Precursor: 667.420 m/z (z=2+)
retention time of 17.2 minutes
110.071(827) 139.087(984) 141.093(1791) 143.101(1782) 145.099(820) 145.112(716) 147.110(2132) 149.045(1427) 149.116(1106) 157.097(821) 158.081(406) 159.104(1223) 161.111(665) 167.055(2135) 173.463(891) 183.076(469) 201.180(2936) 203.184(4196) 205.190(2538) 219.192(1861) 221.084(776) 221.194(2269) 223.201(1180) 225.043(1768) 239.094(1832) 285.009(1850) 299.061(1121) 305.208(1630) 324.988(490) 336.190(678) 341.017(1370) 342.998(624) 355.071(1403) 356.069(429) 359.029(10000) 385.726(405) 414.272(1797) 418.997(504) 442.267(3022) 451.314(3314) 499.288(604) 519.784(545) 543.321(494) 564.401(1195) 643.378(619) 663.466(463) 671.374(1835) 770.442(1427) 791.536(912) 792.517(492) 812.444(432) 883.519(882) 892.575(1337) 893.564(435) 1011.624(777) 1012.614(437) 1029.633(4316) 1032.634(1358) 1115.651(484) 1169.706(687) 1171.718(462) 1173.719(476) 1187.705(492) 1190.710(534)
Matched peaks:
* 451.314 = y1
* 564.401 = y2
* 663.466 = y3
* 791.536 = y5
* 892.575 = y6
* 442.267 = b1
* 543.321 = b2
* 671.374 = b4
* 336.190 = b4²⁺
* 770.442 = b5
* 385.726 = b5²⁺
* 883.519 = b6
* 414.272 = a1
* 643.378 = a4
* 110.071 = Imm-H
Likeliest peptide: [iTRAQ8plex]-HTGAVLK[iTRAQ8plex] - strong
Theoretical neutral mass: 1332.8339 Da; Share of listed intensity explained: 22%; Backbone bonds with an ion: 5 of 6; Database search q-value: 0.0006; Measured neutral mass: 1332.825 Da; Residues whose order the peaks leave open: G3-A4

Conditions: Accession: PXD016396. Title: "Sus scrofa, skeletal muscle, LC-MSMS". The sample material stems from Sus scrofa domesticus. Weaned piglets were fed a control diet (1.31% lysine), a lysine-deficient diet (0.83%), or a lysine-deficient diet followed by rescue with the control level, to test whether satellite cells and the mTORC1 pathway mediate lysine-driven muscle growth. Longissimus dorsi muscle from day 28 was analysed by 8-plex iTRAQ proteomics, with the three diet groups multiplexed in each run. Recorded for this sample: run type: fraction series; strain: Duroc x Landrace x Large White crossbred; material: longissimus dorsi skeletal muscle; multiplexed diets: control (1.31% lysine), lysine deficiency (0.83% lysine), lysine rescue, pooled reference; fraction: 14. The sample was digested using trypsin. Tandem mass spectra were obtained on Orbitrap Fusion by means of HCD fragmentation.